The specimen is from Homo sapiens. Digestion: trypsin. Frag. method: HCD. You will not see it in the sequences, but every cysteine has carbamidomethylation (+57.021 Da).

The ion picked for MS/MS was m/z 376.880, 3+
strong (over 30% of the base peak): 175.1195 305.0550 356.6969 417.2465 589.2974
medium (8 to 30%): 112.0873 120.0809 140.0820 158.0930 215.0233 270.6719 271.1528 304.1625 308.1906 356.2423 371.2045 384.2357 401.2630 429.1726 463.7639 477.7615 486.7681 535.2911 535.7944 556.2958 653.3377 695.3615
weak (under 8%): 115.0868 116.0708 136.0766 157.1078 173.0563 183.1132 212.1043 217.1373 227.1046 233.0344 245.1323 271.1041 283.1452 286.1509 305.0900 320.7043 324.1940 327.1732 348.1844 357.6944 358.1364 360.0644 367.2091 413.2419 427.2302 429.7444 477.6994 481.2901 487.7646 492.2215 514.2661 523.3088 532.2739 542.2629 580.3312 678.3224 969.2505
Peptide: RNLRGDIER - confident, 99%
Molecular formula: C45H81N19O15; Calculated mass: 1127.6160 Da; Taxon: Homo sapiens
Peak identities: y1 at 175.1195 | y3 at 417.2465 | b6 2+ at 356.6969 | y5 at 589.2974 | b8 2+ at 477.7615 | b2 at 271.1528 | b3 at 384.2357 | y8 2+ at 486.7681 | y1-NH3 at 158.0930 | precursor-NH3 3+ at 371.2045 | y2 at 304.1625 | imm R-NH3 at 112.0873 | b4 2+ at 270.6719 | a3 at 356.2423 | b6-NH3 at 695.3615 | b7 2+ at 413.2419 | y1-H2O at 157.1078 | y4 at 532.2739 | y4-H2O at 514.2661 | y7 2+ at 429.7444 | b6-NH3 2+ at 348.1844 | int. GD at 173.0563 | b4-NH3 at 523.3088 | b3-NH3 at 367.2091 | y2-H2O at 286.1509 | b5-NH3 at 580.3312